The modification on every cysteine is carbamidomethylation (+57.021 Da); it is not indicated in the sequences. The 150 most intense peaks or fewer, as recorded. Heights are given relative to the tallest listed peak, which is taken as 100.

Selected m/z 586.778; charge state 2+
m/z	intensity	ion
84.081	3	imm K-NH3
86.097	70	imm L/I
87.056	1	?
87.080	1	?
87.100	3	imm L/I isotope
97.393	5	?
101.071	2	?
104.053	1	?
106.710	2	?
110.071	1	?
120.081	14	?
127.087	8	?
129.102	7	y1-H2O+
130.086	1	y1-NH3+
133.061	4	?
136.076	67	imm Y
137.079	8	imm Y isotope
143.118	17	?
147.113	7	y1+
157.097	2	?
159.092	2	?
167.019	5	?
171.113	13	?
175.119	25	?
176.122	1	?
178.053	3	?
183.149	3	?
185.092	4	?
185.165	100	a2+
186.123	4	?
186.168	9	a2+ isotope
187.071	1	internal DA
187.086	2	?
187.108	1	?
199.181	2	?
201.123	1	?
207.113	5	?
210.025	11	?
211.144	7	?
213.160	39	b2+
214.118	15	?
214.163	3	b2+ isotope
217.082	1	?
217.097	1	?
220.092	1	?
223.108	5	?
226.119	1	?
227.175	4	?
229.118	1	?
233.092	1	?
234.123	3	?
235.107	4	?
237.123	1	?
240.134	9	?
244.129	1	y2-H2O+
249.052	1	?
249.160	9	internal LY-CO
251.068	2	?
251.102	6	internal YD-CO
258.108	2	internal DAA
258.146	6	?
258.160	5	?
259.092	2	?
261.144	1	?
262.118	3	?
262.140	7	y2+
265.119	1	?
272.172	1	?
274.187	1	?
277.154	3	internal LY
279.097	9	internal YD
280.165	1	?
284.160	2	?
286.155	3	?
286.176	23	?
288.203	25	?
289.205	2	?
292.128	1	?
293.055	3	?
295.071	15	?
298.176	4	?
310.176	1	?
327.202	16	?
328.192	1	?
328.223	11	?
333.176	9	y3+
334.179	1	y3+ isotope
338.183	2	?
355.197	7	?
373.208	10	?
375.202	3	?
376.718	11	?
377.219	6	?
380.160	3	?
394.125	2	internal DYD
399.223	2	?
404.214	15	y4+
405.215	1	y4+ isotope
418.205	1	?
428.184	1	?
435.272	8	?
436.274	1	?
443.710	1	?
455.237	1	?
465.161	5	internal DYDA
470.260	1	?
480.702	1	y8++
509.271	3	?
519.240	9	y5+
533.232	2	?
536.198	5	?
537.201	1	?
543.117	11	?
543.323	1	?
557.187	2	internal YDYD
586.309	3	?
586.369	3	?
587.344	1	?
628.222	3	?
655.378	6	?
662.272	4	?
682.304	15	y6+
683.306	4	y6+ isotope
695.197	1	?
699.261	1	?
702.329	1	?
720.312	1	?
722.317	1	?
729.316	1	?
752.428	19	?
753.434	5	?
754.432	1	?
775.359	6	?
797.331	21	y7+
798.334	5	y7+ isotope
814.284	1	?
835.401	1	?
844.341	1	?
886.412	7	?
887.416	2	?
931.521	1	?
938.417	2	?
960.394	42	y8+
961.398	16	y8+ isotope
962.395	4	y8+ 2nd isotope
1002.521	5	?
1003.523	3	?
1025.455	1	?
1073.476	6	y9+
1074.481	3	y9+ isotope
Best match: VLYDYDAADK - 99%
Molecular formula: C53H77N11O19
Monoisotopic mass: 1171.5397 Da
Share of listed intensity explained: 51%
Bonds covered: 9 of 9
Protein: Endophilin-B1 (PLOB_00022893, A0ABN8NLR9)
Location: 302-311
Protein's organism: Porites lobata
Precursor neutral mass: 1171.541 Da
Residues whose order the peaks leave open: none

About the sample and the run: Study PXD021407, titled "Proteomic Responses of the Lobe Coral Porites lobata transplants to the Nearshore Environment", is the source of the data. Sample origin: Porites lobata. Recorded for this sample: material: coral fragment; extract: host S9 post-mitochondrial protein fraction, tryptic digest. The peptides result from digestion with trypsin. Which instrument and fragmentation? Q Exactive and HCD.